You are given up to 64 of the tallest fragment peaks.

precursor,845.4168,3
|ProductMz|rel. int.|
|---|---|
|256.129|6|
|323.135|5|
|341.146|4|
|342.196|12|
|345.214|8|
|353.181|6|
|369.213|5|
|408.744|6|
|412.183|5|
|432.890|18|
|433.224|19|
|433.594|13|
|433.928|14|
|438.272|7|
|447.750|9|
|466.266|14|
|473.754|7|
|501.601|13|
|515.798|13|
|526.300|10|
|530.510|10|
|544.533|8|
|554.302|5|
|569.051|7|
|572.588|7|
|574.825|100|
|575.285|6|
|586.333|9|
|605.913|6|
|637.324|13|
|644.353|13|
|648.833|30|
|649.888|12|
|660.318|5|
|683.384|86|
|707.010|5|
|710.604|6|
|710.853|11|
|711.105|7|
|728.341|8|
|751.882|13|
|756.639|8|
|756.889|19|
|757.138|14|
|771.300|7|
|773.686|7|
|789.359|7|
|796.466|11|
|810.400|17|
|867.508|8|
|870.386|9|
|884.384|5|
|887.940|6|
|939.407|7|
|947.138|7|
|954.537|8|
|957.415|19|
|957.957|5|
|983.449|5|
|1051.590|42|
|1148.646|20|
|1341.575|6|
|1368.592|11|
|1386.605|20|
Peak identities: 586.33 is y6, 683.38 is y7 +P, 342.20 is y7^2, 796.47 is y8 +L, 867.51 is y9 +A, 954.54 is y10 +S, 1051.59 is y11 +P, 526.30 is y11^2, 1148.65 is y12 +P, 574.83 is y12^2, 1386.61 is b14, 341.15 is b4-H2O, 412.18 is b5-H2O, 1368.59 is b14-H2O, 256.13 is int. ASP, 353.18 is int. ASPP, 369.21 is int. PSAL, 466.27 is int. PPSAL
Shortlist:
1. EAGTAPAKEEDEASPPSALPPGLGSR (90%)
Modified residues: none; Matched intensity: 46%; Bond coverage: 7 of 25; Protein's organism: Mus musculus; Observed mass: 2533.229 Da; Order not shown by the fragments: E1-S14, P21-R26

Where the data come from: The sample was taken from Mus musculus. Sample conditions: material: soleus muscle fiber sarcoplasm, laser-microdissected; extract: tryptic digest. Protease for the digest: trypsin. These spectra were measured on Q Exactive.